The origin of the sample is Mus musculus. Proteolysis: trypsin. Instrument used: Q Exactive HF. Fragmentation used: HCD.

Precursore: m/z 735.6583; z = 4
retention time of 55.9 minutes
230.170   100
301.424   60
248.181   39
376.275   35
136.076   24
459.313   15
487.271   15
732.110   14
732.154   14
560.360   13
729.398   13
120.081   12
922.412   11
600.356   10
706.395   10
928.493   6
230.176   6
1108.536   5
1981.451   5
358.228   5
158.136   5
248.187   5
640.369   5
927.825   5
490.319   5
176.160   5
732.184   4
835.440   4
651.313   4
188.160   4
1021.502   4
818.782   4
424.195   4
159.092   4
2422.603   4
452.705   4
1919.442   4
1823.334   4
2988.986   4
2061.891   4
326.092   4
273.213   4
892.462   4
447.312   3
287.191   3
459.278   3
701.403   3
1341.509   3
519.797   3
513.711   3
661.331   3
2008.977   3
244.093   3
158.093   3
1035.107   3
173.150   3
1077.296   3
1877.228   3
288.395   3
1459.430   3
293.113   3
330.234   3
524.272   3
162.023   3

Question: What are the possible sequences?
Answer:
* [TMT6plex]-GAELEYESLK[TMT6plex]RQELESENK[TMT6plex] [0.99]

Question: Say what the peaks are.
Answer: 136.076 = imm. Y, 230.170 = whole tag, 287.191 = b1, 330.234 = a2, 358.228 = b2, 376.275 = y1, 459.278 = a3, 487.271 = b3, 490.319 = y2, 600.356 = b4, 640.369 = y12^3, 701.403 = a5, 706.395 = y4, 729.398 = b5, 835.440 = y5, 892.462 = b6, 1021.502 = b7, 1108.536 = b8